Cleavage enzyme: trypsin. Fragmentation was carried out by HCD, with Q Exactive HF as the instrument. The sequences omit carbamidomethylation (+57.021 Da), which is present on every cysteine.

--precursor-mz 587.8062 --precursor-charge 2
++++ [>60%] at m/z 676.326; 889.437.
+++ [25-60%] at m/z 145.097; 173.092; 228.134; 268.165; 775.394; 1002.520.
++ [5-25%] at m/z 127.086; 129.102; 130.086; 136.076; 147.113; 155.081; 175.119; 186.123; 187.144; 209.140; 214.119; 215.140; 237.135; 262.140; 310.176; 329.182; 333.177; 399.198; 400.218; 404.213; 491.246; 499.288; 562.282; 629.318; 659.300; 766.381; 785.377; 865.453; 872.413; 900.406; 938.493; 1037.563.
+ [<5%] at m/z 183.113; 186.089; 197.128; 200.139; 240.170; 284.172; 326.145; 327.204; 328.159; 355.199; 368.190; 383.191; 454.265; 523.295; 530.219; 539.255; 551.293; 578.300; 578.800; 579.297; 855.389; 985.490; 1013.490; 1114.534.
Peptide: ATINVNASAADK (high)
Precursor mass error: -1.0 ppm
Bonds covered: 10 of 11
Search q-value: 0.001
Marked peaks: y_1-H2O = 129.10; y_1-NH3 = 130.09; a_2 = 145.10; y_1 = 147.11; b_2-H2O = 155.08; b_2 = 173.09; int NA = 186.09; int NV-CO = 186.12; int TI-CO = 187.14; int TI-H2O = 197.13; int IN-CO = 200.14; int NV = 214.12; int TI = 215.14; int IN = 228.13; y_2 = 262.14; b_3-H2O = 268.17; int INV = 327.20; int NVN = 328.16; int TIN = 329.18; y_3 = 333.18; b_4-NH3 = 383.19; int NVNA = 399.20; b_4 = 400.22; y_4 = 404.21; y_5 = 491.25; b_5 = 499.29; y_6 = 562.28; prec-H2O^2+ = 578.80; prec-NH3^2+ = 579.30; y_7-NH3 = 659.30; y_7 = 676.33; y_8 = 775.39; y_9-NH3 = 872.41; y_9 = 889.44; y_10-NH3 = 985.49; y_10 = 1002.52